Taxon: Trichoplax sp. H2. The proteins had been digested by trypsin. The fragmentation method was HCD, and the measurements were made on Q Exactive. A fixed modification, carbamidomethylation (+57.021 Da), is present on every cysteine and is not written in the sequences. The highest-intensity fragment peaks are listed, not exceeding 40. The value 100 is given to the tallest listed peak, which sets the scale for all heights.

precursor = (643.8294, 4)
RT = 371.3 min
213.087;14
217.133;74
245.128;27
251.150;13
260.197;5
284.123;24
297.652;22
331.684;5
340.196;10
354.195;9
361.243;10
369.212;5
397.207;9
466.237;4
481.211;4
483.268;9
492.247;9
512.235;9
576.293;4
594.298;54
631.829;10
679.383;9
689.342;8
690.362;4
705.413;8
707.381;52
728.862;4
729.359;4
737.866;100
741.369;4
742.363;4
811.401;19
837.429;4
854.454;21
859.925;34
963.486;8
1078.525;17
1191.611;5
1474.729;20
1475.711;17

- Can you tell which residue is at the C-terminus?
  K (lysine).

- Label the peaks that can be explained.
  internal PD = 213.087 | internal FP-CO = 217.133 | internal FP = 245.128 | b2 = 251.150 | y2 = 260.197 | internal PDA = 284.123 | b5²⁺ = 297.652 | b6²⁺ = 354.195 | y3 = 361.243 | internal PDAL = 397.207 | b4 = 466.237 | internal HSQQ = 481.211 | y13³⁺ = 492.247 | internal PDALD = 512.235 | b5-H2O = 576.293 | b5 = 594.298 | y11²⁺ = 631.829 | a6 = 679.383 | y12²⁺ = 689.342 | b6-NH3 = 690.362 | y6 = 705.413 | b6 = 707.381 | y13-H2O²⁺ = 728.862 | y13-NH3²⁺ = 729.359 | y13²⁺ = 737.866 | y14²⁺ = 811.401 | b7-NH3 = 837.429 | b7 = 854.454 | y15²⁺ = 859.925 | y8 = 963.486 | y9 = 1078.525 | y10 = 1191.611 | y13 = 1474.729

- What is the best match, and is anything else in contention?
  {"IHSQQLFPFPDALDEESKETIK": 0.99}

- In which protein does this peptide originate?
  Very long-chain specific acyl-CoA dehydrogenase, mitochondrial (TRIADDRAFT_20833, B3RN56, Trichoplax adhaerens), residues 61 to 82.